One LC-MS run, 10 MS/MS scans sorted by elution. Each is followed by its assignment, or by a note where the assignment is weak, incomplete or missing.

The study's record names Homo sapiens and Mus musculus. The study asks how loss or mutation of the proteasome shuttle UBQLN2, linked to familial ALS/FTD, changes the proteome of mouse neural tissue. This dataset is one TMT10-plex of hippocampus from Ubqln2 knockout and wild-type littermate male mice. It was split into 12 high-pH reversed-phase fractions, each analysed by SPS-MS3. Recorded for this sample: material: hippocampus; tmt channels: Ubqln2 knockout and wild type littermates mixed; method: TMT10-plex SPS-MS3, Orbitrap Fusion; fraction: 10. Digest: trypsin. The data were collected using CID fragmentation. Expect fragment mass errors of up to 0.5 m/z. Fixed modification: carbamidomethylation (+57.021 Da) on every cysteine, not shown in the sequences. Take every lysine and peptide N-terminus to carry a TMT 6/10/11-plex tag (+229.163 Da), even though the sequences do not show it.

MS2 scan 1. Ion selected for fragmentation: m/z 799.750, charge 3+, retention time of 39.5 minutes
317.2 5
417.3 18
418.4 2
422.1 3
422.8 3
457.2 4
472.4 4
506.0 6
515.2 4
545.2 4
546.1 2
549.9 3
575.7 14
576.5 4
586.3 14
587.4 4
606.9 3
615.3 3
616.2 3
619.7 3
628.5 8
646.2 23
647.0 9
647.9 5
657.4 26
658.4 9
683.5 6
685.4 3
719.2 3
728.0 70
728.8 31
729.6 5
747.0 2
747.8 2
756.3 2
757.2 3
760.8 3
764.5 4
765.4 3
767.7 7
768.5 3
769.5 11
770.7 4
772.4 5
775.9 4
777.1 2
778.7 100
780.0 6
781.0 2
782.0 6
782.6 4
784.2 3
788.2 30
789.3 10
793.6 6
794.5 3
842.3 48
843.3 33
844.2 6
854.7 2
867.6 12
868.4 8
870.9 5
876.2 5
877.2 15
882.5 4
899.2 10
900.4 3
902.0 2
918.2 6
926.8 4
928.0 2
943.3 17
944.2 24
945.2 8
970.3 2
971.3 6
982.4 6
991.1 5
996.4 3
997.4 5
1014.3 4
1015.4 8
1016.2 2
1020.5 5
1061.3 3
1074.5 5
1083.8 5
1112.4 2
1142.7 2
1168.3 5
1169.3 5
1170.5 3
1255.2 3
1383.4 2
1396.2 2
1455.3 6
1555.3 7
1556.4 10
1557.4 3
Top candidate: SPTAAPQQSASQATPVTQGQGR
Confidence: firm, 99%
Could also be: none
Peak labels:
ion	m/z
b1	317.2
y4	417.3
y4+i	418.4
b3	515.2
y5	545.2
b4	586.3
b4+i	587.4
y12(2+)	615.3
y6	646.2
y6+i	647.0
b5	657.4
b5+i	658.4
b13(2+)	728.0
b14-H2O(2+)	769.5
b14(2+)	778.7
y8	842.3
y8+i	843.3
b16-H2O(2+)	867.6
y17(2+)	870.9
b7	882.5
y9	943.3
y10	1014.3
y11	1142.7

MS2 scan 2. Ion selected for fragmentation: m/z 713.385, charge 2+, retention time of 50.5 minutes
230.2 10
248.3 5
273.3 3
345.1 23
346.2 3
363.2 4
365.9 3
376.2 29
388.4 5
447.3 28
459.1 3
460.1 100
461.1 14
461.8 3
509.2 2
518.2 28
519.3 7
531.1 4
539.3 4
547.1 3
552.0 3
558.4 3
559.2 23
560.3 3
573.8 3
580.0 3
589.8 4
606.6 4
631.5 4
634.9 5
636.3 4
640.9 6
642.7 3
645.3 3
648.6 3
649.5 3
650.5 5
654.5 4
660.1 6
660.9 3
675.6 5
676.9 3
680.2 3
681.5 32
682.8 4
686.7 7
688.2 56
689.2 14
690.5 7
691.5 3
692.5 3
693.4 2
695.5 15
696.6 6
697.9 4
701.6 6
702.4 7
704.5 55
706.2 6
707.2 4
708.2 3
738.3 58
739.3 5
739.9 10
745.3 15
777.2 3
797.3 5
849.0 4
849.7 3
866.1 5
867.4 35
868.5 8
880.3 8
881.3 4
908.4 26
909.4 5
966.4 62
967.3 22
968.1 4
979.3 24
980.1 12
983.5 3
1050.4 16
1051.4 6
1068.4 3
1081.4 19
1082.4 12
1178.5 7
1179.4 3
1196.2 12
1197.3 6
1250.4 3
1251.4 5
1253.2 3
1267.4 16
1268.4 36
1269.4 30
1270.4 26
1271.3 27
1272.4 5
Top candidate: DDVQ[Deamidated]GYAAK
Confidence: firm, 99%
Could also be: none
Peak labels:
ion	m/z
b1	345.1
y1	376.2
y2	447.3
b2	460.1
b2+i	461.1
y3	518.2
y3+i	519.3
a3	531.1
b3	559.2
b3+i	560.3
y4	681.5
b4	688.2
b4+i	689.2
parent-H2O(2+)	704.5
y5	738.3
y5+i	739.3
b5	745.3
y6	867.4
y6+i	868.5
a6	880.3
b6	908.4
b6+i	909.4
y7	966.4
y7+i	967.3
b7	979.3
b7+i	980.1
b8	1050.4
b8+i	1051.4
y8	1081.4
y8+i	1082.4

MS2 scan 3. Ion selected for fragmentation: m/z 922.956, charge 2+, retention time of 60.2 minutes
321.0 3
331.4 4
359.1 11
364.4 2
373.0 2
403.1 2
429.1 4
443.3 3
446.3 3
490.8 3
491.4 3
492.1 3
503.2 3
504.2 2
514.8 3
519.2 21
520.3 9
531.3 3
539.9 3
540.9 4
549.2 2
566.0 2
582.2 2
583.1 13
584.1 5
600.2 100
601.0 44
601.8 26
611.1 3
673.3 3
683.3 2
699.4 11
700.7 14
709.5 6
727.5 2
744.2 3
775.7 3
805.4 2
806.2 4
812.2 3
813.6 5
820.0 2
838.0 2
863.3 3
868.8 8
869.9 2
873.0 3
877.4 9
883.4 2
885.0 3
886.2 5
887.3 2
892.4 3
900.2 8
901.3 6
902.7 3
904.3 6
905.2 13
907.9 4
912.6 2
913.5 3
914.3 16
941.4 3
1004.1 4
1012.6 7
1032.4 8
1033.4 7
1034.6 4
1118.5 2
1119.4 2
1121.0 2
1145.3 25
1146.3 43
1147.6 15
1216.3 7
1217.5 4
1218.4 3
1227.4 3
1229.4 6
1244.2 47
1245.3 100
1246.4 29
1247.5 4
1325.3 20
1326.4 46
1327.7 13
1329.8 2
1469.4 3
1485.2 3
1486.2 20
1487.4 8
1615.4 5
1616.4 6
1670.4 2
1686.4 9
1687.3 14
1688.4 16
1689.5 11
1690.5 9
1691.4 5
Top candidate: ECPGCAQLVPGPSSR picked at isotope +1
Confidence: tentative, 60%
Could also be: ECPGCAQ[Deamidated]LVPGPSSR, speculative, 35%
Peak labels (first sequence):
ion	m/z
b1	359.1
y4-NH3	429.1
y4	446.3
y5	503.2
b2	519.2
b2+i	520.3
y6-H2O	582.2
y6-NH3	583.1
y6-NH3+i	584.1
y6	600.2
y6+i	601.0
b4	673.3
y7	699.4
a5	805.4
y8	812.2
b6-H2O	886.2
b6-H2O+i	887.3
b6	904.3
parent-NH3(2+)	914.3
b7	1032.4
b7+i	1033.4
b8	1145.3
b9-NH3	1227.4
b9	1244.2
y13	1325.3

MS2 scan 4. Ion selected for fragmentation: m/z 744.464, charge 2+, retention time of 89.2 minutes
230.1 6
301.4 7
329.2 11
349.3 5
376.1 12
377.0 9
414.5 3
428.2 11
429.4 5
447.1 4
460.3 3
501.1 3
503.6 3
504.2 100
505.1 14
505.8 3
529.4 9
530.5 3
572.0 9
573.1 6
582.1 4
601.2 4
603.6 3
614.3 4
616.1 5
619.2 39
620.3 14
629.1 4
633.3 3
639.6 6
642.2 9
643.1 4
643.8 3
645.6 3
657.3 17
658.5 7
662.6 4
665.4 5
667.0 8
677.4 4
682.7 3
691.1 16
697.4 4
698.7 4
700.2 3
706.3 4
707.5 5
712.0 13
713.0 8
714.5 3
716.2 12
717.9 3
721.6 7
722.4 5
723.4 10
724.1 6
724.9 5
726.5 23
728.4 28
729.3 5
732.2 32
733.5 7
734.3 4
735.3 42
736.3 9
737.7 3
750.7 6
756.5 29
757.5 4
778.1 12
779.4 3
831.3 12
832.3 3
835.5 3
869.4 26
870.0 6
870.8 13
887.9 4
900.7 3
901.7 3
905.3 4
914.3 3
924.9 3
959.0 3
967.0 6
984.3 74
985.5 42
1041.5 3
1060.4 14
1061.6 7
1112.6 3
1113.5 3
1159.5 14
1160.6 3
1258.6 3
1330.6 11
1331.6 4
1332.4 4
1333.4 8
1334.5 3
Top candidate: VVTQVIN[Deamidated]GAK
Confidence: firm, 99%
Could also be: none
Peak labels:
ion	m/z
b1	329.2
y1	376.1
b2	428.2
y2	447.1
y3	504.2
y3+i	505.1
b3	529.4
b3+i	530.5
y4-H2O	601.2
y4	619.2
y4+i	620.3
b4	657.3
b4+i	658.5
y5	732.2
parent-H2O(2+)	735.3
b5	756.5
b5+i	757.5
y6	831.3
y6+i	832.3
b6	869.4
b7	984.3
b7+i	985.5
b8	1041.5
y8	1060.4
y8+i	1061.6
b9	1112.6
y9	1159.5
y9+i	1160.6

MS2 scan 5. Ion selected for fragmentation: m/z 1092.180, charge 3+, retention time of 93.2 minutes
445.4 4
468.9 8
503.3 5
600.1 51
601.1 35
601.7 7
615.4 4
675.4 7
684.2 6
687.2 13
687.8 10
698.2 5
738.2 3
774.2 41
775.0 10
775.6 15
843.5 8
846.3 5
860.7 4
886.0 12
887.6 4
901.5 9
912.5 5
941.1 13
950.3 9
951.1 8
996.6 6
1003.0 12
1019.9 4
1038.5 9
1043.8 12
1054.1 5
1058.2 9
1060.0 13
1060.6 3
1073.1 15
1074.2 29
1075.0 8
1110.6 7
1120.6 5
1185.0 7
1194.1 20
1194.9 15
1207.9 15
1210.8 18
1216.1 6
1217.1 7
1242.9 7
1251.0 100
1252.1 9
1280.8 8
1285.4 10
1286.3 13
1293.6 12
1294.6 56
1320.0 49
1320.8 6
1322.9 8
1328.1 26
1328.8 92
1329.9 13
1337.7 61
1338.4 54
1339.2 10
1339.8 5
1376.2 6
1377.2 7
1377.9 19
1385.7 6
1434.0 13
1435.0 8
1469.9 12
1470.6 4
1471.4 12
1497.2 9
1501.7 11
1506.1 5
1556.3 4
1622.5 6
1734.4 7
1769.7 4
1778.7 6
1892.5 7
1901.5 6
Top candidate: CHTLLSPVTEESGEEGTNSEISSPPACR picked at isotope +1
Confidence: good, 95%
Could also be: none
Peak labels:
ion	m/z
y4	503.3
y5	600.1
b10(2+)	684.2
y6	687.2
y7	774.2
y7+i	775.0
b15-H2O(2+) or b6	941.1
b15(2+)	950.3
b17-H2O(2+)	1019.9
b7	1038.5
y20-H2O(2+)	1060.0
b20-H2O(2+)	1185.0
b20(2+)	1194.1
y23(2+)	1210.8
b21(2+)	1251.0
b22-NH3(2+) or b22-H2O(2+)	1285.4
b22(2+)	1294.6
b23-H2O(2+) or b23-NH3(2+)	1328.8
b23(2+)	1337.7
b24-H2O(2+)	1377.2
b26(2+)	1469.9
b14	1769.7

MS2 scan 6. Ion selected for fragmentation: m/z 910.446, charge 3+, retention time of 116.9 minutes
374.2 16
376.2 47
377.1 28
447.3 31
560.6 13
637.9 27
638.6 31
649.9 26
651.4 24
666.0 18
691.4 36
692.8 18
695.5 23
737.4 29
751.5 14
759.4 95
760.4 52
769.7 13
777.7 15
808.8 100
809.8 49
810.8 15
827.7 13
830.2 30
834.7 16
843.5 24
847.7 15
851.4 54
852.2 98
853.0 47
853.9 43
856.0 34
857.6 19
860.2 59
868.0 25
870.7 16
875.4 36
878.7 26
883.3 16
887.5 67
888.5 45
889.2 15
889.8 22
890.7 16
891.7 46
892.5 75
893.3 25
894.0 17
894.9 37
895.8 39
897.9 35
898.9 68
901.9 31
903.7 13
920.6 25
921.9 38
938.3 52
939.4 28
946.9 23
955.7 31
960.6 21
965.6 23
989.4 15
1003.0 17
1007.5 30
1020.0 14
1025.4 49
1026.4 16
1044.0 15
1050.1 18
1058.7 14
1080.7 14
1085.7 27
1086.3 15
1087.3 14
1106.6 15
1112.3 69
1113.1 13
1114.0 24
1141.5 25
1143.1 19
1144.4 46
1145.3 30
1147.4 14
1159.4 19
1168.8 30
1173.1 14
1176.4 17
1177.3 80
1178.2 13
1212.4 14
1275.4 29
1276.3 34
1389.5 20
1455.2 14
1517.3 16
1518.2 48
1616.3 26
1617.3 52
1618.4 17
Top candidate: TGDTNANQIMLEVSSSCDEAK picked at isotope +1
Confidence: good, 90%
Could also be: none
Peak labels:
ion	m/z
y1	376.2
y2	447.3
b10(2+)	638.6
y4	691.4
b12(2+)	759.4
b13(2+)	808.8
b14-H2O(2+)	843.5
y5	851.4
b14(2+)	852.2
b15(2+)	895.8
y6	938.3
y7	1025.4
y7+i	1026.4
y8	1112.3
y8+i	1113.1
b19(2+)	1141.5
b9	1144.4
b9+i	1145.3
b20(2+)	1177.3
b10	1275.4

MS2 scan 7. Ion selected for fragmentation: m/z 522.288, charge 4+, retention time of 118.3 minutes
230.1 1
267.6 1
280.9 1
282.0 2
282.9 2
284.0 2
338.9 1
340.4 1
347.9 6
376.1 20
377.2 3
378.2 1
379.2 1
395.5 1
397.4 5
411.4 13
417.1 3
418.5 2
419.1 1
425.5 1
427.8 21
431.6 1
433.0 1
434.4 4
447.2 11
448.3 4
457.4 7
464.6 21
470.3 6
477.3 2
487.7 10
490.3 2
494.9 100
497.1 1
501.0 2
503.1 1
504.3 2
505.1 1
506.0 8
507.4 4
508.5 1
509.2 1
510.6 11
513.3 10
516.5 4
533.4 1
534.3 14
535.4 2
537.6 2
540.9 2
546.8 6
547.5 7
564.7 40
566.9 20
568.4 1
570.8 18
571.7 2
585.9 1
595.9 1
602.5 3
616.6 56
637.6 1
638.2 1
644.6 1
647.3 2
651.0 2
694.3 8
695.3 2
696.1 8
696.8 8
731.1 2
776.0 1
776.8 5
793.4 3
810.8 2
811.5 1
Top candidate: AHEILPELVCCSAK picked at isotope +1
Confidence: firm, 99%
Could also be: none
Peak labels:
ion	m/z
y1	376.1
y1+i	377.2
y5(2+)	427.8
y2	447.2
y2+i	448.3
b7(2+)	510.6
y3	534.3
y3+i	535.4
b8(2+)	566.9
b9(2+)	616.6
y4	694.3
y4+i	695.3
b10(2+)	696.8
b5	793.4

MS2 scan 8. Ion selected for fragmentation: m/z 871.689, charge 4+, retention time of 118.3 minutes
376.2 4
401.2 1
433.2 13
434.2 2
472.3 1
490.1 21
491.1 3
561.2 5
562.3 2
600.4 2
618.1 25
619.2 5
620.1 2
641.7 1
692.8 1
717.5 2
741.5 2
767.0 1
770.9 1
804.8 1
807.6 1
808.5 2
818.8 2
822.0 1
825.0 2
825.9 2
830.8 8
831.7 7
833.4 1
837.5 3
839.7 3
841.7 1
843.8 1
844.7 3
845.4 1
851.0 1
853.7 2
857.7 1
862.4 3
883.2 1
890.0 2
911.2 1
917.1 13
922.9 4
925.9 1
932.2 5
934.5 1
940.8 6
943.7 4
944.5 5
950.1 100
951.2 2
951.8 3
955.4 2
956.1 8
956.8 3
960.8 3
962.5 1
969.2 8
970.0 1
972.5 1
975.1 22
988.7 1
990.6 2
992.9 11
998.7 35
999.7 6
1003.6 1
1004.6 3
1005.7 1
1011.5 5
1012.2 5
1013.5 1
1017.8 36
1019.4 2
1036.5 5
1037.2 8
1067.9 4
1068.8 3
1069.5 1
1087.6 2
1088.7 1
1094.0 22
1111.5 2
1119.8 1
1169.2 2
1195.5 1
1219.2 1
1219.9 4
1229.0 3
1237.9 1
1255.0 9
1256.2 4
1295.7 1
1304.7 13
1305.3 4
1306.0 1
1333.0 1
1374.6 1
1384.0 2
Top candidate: STSVSGEIYTLEHNDGSQSDTAVGTVGAGGK picked at isotope +1
Confidence: firm, 99%
Could also be: none
Peak labels:
ion	m/z
y1	376.2
y2	433.2
y2+i	434.2
y3	490.1
y3+i	491.1
y4	561.2
y4+i	562.3
y5	618.1
y5+i	619.2
y18-NH3(2+)	917.1
b18(2+)	1067.9
b22(2+)	1255.0
b23(2+)	1304.7

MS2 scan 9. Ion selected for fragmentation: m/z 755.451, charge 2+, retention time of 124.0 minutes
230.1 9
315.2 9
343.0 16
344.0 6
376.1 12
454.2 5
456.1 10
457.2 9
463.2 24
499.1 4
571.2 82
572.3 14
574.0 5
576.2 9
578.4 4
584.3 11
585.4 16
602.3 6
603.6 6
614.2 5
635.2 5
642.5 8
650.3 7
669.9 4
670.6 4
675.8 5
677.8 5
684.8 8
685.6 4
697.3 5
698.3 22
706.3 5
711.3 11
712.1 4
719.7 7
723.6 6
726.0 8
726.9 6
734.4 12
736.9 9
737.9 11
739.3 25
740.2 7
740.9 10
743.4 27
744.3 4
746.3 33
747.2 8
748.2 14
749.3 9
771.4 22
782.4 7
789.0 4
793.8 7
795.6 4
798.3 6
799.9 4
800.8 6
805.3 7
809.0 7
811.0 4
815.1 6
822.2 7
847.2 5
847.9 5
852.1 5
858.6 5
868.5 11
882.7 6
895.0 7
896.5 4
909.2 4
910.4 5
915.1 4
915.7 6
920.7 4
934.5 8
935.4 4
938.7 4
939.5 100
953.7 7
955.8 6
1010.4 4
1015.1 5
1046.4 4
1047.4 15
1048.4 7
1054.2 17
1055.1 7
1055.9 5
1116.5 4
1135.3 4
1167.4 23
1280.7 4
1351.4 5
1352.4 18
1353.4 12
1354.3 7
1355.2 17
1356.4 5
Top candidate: LLN[Deamidated]AEYISK
Confidence: firm, 99%
Could also be: none
Peak labels:
ion	m/z
a1	315.2
b1	343.0
y1	376.1
b2	456.1
y2	463.2
b3	571.2
b3+i	572.3
y3	576.2
y8(2+)	584.3
b4	642.5
y4	739.3
y4+i	740.2
a5	743.4
parent-H2O(2+)	746.3
b5	771.4
y5	868.5
b6	934.5
b6+i	935.4
y6	939.5
b7	1047.4
b7+i	1048.4
y7	1054.2
y7+i	1055.1
b8-H2O	1116.5
y8	1167.4

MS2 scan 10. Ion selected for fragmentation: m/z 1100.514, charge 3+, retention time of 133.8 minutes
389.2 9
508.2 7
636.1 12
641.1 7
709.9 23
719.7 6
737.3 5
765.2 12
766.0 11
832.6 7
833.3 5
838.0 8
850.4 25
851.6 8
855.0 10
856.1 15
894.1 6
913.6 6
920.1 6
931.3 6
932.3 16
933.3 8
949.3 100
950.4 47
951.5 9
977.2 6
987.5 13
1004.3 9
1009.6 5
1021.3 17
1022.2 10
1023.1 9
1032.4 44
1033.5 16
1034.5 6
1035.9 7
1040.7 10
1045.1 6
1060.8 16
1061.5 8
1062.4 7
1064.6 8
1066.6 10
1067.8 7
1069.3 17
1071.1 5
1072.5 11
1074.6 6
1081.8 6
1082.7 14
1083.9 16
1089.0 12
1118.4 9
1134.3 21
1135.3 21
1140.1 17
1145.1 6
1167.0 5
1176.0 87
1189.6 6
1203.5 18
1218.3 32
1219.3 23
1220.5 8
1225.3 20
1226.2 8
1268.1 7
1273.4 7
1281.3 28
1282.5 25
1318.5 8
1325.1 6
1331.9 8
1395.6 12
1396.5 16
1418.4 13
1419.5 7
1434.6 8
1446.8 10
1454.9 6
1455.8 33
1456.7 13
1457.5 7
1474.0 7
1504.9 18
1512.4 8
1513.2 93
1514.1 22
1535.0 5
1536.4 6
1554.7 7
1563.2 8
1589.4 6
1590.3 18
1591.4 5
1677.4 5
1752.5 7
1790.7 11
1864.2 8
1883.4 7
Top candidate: YDGATIVPGDQGADYQHFIQQCTDDVR picked at isotope +1
Confidence: fair, 70%
Could also be: YDGATIVPGDQGADYQHFIQQ[Deamidated]CTDDVR, speculative, 15%; YDGATIVPGDQGADYQ[Deamidated]HFIQQCTDDVR, speculative, 5%
Peak labels (first sequence):
ion	m/z
y3	389.2
b2	508.2
b4	636.1
y10(2+)	641.1
y11(2+)	709.9
b5	737.3
y6	765.2
b6	850.4
b6+i	851.6
b7	949.3
b7+i	950.4
y8-NH3	1004.3
b17(2+)	1009.6
y8	1021.3
y8+i	1022.2
y17-NH3(2+) or y17-H2O(2+)	1032.4
y17(2+)	1040.7
b18(2+)	1082.7
y9	1134.3
y20(2+)	1176.0
b20(2+)	1203.5
b10	1218.3
b10+i	1219.3
y21(2+)	1225.3
y10	1281.3
y10+i	1282.5
a11	1318.5
y23(2+)	1331.9
y25(2+)	1396.5
y11	1418.4
y11+i	1419.5
b24(2+)	1455.8
b25(2+)	1513.2
b15	1752.5